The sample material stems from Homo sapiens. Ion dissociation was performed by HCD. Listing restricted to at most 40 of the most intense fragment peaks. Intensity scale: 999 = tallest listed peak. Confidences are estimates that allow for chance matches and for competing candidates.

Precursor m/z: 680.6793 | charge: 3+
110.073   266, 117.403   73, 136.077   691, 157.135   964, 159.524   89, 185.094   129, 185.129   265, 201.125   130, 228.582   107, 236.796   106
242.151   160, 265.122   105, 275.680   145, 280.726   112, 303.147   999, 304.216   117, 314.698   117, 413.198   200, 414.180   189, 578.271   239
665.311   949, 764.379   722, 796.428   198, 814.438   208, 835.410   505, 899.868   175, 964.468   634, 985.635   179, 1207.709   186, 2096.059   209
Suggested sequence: AITTGLQEYVEAVSFQHF, probability 0.90
Modifications: none | Calculated monoisotopic mass: 2039.0000 Da | Error: +7.9 ppm | Backbone bonds with an ion: 8 of 17 | Measured neutral mass: 2039.016 Da | Stretches of unproven order: A1-I2, T3-E8, Y9-V10, F15-Q16, H17-F18
Identified fragments: immonium H 110.073; immonium Y 136.077; a2 157.135; b2 185.129; LQ internal 242.151; y2 303.147; y3-18 413.198; y3-17 414.180; y4 578.271; y5 665.311; y6 764.379; b8-18 796.428; b8 814.438; y7 835.410; y8 964.468